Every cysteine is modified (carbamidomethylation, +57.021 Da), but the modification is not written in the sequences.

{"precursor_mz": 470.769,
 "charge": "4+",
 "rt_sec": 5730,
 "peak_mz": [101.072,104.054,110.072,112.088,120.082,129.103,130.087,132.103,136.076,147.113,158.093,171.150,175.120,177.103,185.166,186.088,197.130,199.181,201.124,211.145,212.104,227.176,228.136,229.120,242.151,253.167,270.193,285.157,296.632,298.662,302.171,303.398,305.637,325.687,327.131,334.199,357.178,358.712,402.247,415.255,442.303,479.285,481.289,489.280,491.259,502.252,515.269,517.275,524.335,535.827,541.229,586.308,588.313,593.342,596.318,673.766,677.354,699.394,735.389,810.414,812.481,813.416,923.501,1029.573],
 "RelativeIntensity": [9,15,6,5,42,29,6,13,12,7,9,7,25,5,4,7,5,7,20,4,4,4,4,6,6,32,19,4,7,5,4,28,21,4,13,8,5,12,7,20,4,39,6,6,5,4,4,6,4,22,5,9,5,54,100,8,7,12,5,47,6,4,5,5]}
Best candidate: LRPNDVDIQLLANSRR (confidence 99%)
Molecular formula: C79H138N28O25; Explained intensity: 64%; Bond coverage: 10 of 15; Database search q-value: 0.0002
Fragment annotation:
* 596.318 = b(5)
* 593.342 = y(10)^2
* 810.414 = b(7)
* 479.285 = y(8)^2
* 253.167 = b(2)-17
* 175.120 = y(1)
* 535.827 = y(9)^2
* 201.124 = internal-DI-28
* 415.255 = y(7)^2
* 270.193 = b(2)
* 327.131 = internal-PND
* 699.394 = y(6)-17
* 358.712 = y(6)^2
* 158.093 = y(1)-17
* 101.072 = imm(Q)
* 586.308 = y(5)-17
* 186.088 = internal-AN
* 199.181 = internal-LL-28
* 242.151 = internal-IQ
* 517.275 = b(9)-18^2
* 812.481 = y(7)-17
* 481.289 = b(4)
* 229.120 = internal-DI
* 541.229 = internal-PNDVD
* 923.501 = b(8)
* 357.178 = internal-DIQ
* 298.662 = b(5)^2
* 112.088 = imm(R-17)
* 302.171 = y(5)^2
* 515.269 = y(4)-17
* 212.104 = internal-PN
* 227.176 = internal-LL

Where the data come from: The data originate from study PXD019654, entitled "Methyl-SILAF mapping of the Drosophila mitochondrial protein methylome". Biological source: Drosophila melanogaster. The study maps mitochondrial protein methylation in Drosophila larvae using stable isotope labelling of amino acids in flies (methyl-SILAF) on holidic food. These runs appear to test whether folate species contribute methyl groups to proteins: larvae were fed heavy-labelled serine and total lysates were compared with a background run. The digest was prepared with trypsin. Spectra were acquired by HCD fragmentation.